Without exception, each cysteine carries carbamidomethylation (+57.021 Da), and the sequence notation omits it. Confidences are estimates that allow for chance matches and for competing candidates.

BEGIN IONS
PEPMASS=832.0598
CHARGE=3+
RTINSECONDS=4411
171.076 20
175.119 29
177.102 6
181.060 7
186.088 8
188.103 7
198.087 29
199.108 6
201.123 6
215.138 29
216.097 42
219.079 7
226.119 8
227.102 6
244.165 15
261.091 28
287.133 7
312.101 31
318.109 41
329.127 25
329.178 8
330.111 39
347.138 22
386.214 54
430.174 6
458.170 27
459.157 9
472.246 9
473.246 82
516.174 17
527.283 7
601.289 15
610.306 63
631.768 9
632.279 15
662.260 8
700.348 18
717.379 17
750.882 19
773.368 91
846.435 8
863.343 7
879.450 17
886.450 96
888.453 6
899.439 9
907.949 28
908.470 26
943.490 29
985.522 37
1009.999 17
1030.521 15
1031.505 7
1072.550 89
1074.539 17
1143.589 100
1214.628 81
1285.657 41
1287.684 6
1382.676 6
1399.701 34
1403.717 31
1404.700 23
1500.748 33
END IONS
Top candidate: QSMEGFGGSLTNAAASVIYHSPNR [fairly high, 90%]
Modifications: none
Bond coverage: 17 of 23
Measured neutral mass: 2493.158 Da
Stretches of unproven order: Q1-S2, G5-G7, G8-L10, P22-N23
Assigned peaks: 175.119 -> y1 | 386.214 -> y3 | 473.246 -> y4 | 610.306 -> y5 | 773.368 -> y6 | 886.450 -> y7 | 985.522 -> y8 | 1072.550 -> y9 | 1143.589 -> y10 | 1214.628 -> y11 | 1285.657 -> y12 | 1399.701 -> y13 | 1500.748 -> y14 | 750.882 -> y14 2+ | 879.450 -> y17 2+ | 1009.999 -> y20 2+ | 216.097 -> b2 | 347.138 -> b3 | 1382.676 -> y13-NH3 | 899.439 -> y18-NH3 2+ | 198.087 -> b2-H2O | 329.127 -> b3-H2O | 330.111 -> b3-NH3 | 458.170 -> b4-H2O | 459.157 -> b4-NH3 | 516.174 -> b5-NH3 | 662.260 -> b6-H2O | 863.343 -> b9-H2O | 188.103 -> a2 | 186.088 -> int NA | 201.123 -> int SL | 215.138 -> int LT | 219.079 -> int SM | 261.091 -> int ME | 287.133 -> int TNA | 318.109 -> int MEG

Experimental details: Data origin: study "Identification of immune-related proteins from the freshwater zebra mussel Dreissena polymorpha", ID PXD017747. Derived from Dreissena polymorpha. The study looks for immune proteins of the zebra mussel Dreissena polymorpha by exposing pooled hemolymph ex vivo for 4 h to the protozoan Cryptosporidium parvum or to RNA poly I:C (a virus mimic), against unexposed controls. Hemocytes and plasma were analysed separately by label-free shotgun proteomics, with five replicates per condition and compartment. Protein cleavage by trypsin. Mass spectrometer: Q Exactive HF.